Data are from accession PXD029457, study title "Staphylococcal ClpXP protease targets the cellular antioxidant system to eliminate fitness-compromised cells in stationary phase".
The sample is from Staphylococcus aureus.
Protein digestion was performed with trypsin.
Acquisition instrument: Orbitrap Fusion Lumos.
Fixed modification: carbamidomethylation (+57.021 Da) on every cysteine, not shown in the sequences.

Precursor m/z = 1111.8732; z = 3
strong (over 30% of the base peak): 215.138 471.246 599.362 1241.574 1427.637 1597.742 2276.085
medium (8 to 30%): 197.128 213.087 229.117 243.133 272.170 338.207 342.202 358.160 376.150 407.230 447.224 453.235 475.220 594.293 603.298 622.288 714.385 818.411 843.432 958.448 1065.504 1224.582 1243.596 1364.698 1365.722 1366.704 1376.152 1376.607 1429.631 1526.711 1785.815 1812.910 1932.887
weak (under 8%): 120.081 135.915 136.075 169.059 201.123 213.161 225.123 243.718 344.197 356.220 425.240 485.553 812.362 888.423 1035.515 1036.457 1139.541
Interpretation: EILDLPDYVFPVFGMAVGEPADDEN[+0.9840]GAAKPR - 99%
Modified residues: deamidation on N25; Elemental formula: C150H225N35O49S; Precursor mass error: +2.0 ppm; Share of listed intensity explained: 76%; Bond coverage: 15 of 30; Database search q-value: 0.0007; Neutral mass: 3332.598 Da; Residues whose order the peaks leave open: E1-I2, L5-V9, F10-V12, G14-M15, G18-E19, P20-D22, G26-K29, P30-R31
Marked peaks: y2 +PR at 272.170, y6 at 599.362, y7 +N[+0.9840] at 714.385, y8 +E at 843.432, y9 +D at 958.448, y12 +PAD at 1241.574, y14 +GE at 1427.637, y15 +V at 1526.711, y16 +A at 1597.742, y18 +GM at 1785.815, y19 +F at 1932.887, y22 +FPV at 2276.085, b2 +EI at 243.133, b3 +L at 356.220, b4 +D at 471.246, b2-H2O at 225.123, b3-H2O at 338.207, b4-H2O at 453.235, a2 at 215.138, int PV at 197.128, int LD-CO at 201.123, int PD at 213.087, int LD at 229.117, int ILD at 342.202, int VFP at 344.197, int PDY at 376.150, int PDYV at 475.220, int PVFGMA at 603.298, int PDYVF at 622.288, F immonium at 120.081, Y immonium at 136.075